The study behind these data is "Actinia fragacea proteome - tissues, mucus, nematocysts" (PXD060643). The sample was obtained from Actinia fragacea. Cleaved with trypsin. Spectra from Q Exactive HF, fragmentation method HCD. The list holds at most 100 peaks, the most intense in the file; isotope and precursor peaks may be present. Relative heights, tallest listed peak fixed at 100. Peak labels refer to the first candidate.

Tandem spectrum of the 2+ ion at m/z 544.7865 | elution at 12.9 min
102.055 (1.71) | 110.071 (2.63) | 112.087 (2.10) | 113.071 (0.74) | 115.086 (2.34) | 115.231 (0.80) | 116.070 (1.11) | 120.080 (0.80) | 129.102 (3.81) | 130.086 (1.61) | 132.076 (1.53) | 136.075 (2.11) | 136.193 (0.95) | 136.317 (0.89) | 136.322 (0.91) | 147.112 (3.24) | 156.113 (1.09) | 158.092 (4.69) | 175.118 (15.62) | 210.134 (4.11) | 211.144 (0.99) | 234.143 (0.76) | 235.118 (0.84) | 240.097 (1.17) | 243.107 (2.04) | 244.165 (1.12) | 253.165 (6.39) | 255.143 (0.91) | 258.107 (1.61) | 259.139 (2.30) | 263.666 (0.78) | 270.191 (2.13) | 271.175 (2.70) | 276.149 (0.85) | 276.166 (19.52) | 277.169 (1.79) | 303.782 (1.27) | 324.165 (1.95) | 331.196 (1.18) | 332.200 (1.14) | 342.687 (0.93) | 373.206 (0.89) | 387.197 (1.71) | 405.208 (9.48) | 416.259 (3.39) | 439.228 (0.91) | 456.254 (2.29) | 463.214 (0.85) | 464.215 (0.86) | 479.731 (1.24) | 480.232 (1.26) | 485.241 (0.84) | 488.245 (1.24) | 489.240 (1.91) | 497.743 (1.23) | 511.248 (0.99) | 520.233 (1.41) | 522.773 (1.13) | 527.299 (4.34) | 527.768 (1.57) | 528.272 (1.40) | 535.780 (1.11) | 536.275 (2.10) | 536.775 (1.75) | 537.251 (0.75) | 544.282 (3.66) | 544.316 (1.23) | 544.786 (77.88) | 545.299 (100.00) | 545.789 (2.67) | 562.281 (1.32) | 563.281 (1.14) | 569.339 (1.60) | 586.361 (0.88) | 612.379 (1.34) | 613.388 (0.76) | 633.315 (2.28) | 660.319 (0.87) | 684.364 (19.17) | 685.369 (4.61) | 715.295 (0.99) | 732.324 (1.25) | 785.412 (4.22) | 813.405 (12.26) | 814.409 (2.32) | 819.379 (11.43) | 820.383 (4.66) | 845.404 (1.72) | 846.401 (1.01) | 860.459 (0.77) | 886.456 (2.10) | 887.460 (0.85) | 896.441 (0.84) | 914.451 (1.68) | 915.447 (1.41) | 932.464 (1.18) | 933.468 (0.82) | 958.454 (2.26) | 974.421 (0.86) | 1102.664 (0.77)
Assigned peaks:
175.12  y1 +R
276.17  y2 +T
405.21  y3 +E
520.23  y4 +D
633.32  y5 +L
819.38  y7 +GE
488.25  y8(2+) +R
270.19  b2 +LR
456.25  b4 +GE
569.34  b5 +L
684.36  b6 +D
342.69  b6(2+)
813.41  b7 +E
914.45  b8 +T
158.09  y1-NH3
259.14  y2-NH3
387.20  y3-H2O
958.45  y8-NH3
479.73  y8-NH3(2+)
253.17  b2-NH3
439.23  b4-NH3
896.44  b8-H2O
785.41  a7
886.46  a8
535.78  precursor-H2O(2+)
536.28  precursor-NH3(2+)
544.79  precursor(2+)
102.06  immonium E
112.09  immonium R-NH3
277.17  y2 M+1
480.23  y8-NH3(2+) M+1
536.78  precursor-NH3(2+) M+1
685.37  b6 M+1
814.41  b7 M+1
820.38  y7 M+1
887.46  a8 M+1
915.45  b8 M+1
Proposed peptides:
1. LRGELDETR | 99%
Molecular formula: C44H77N15O17 | Calculated mass: 1087.5622 Da | Precursor mass error: -3.4 ppm | Intensity explained: 55% | Backbone bonds with an ion: 7 of 8 | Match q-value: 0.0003 | Protein: Major antigen-like (LOC116302485, A0A6P8ILG1) | Position in protein: 1822-1830 | Order not fixed by the main ion series: G3-E4